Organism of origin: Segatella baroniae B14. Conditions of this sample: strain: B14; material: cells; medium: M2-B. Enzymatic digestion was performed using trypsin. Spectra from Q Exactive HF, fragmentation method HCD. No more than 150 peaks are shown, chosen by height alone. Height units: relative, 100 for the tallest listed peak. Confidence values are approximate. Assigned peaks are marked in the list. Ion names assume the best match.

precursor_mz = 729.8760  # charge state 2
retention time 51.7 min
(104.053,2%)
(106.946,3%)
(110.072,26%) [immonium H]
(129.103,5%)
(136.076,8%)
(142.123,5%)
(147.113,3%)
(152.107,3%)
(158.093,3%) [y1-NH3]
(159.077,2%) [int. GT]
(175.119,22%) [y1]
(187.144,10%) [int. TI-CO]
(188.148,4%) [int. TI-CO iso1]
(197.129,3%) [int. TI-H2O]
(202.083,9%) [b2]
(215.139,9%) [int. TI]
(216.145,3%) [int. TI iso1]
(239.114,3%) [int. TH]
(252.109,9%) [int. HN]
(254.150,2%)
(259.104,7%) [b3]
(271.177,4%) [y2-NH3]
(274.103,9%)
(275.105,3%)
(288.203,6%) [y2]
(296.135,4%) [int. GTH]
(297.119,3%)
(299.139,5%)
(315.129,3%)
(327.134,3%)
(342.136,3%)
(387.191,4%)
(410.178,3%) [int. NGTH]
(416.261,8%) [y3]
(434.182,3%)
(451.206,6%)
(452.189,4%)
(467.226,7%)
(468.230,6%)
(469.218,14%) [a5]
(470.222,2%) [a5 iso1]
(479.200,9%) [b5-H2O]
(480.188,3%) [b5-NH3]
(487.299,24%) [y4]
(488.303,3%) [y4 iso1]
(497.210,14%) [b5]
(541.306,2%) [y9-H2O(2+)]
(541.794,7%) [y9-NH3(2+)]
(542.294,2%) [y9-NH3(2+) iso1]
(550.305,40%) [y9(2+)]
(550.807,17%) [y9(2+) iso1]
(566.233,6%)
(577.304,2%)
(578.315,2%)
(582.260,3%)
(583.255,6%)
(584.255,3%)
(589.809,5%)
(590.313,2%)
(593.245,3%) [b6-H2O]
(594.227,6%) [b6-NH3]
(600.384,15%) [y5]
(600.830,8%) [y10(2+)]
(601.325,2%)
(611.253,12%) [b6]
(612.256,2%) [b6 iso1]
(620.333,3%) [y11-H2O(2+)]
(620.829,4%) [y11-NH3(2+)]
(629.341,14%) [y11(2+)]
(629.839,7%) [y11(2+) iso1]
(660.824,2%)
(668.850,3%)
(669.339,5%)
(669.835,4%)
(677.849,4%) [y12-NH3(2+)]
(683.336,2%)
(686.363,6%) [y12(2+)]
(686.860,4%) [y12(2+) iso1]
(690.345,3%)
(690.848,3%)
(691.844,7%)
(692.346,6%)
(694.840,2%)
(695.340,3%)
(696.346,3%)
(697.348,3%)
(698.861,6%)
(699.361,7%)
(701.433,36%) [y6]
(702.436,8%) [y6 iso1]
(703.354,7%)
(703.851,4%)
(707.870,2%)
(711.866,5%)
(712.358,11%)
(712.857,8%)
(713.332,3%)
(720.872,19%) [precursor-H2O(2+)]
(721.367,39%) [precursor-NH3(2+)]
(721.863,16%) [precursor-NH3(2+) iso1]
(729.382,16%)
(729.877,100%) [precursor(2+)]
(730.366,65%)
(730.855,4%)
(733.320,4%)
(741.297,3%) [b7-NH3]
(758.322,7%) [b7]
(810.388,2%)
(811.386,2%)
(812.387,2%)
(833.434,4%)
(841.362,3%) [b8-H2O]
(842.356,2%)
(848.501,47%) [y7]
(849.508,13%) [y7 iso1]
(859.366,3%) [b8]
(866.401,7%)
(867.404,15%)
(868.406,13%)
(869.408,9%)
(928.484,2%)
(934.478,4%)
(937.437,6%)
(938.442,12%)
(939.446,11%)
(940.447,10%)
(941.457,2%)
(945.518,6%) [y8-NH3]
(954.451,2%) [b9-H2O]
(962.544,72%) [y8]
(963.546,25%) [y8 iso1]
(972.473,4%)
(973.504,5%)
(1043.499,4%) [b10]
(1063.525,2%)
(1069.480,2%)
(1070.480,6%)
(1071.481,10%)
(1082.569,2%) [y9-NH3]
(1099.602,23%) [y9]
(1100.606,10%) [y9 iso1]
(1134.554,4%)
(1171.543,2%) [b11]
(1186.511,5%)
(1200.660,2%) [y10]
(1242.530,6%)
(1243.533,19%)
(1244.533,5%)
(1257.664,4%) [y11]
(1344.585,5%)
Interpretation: SNGTHNFTIAQLR
How sure: confident
Modified residues: none
Calculated mass: 1457.7375 Da
Mass error: -0.1 ppm
Explained intensity: 62%
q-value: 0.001
Source protein: Putative immunoreactive 43 kDa antigen PG32 (PBR_2501, D8DZE1)
Location: 204-216
Species: Segatella baroniae
Observed mass: 1457.737 Da
Termini: one end was not made by the enzyme
Order not shown by the fragments: none